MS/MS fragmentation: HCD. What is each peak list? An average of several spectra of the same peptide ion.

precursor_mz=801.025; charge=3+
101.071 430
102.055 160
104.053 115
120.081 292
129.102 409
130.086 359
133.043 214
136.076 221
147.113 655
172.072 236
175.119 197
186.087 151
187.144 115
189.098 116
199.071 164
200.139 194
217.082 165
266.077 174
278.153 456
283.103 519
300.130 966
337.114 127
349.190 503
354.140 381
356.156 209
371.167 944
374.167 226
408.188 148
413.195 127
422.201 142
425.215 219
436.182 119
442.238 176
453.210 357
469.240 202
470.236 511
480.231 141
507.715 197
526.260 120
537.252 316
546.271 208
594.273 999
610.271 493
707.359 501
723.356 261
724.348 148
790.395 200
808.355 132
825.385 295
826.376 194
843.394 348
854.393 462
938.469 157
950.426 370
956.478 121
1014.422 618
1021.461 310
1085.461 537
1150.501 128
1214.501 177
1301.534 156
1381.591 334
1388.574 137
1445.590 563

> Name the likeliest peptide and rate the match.
NGQAVGTNTIGSSEAC[+57.0215]M[+15.9949]LGGMAMK
P(correct): 0.98

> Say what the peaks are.
y6+ (594.273); b3+ (300.130); b4+ (371.167); y1+ (147.113); y9+ (1014.422); y14+ (1445.590); y10+ (1085.461); b3-NH3+ (283.103); b5+ (470.236); y3+ (349.190); y7+ (707.359); y8+ (854.393); y2+ (278.153); imm Q (101.071); y1-H2O+ (129.102); b4-NH3+ (354.140); y9-CH4SO+ (950.426); y1-NH3+ (130.086); b5-NH3+ (453.210); b9+ (843.394); y14-CH4SO+ (1381.591); y5+ (537.252); y10-CH4SO+ (1021.461); b9-H2O+ (825.385); b2+ (172.072); int(GTNT) (374.167); imm C(cam) (133.043); y8-CH4SO+ (790.395); y9++ (507.715); b9-NH3+ (826.376); y11+ (1214.501); a5+ (442.238); int(SE) (217.082); int(SE-H2O) (199.071); imm E (102.055); b10-H2O+ (938.469); y12+ (1301.534); int(GQ) (186.087); y4+ (480.231); y13+ (1388.574); y11-CH4SO+ (1150.501); b10+ (956.478); imm M (104.053)

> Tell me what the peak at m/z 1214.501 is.
The peak at m/z 1214.501 is the ion y11+, which here means the last 11 residues (EACMLGGMAMK), charge 1+.

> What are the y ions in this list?
y1, y2, y3, y4, y5, y6, y7, y8, y9, y10, y11, y12, y13 and y14.

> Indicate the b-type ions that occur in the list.
b2, b3, b4, b5, b9 and b10.

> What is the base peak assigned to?
m/z 594.273 is assigned as y6+, that is, the last 6 residues (GGMAMK), charge 1+.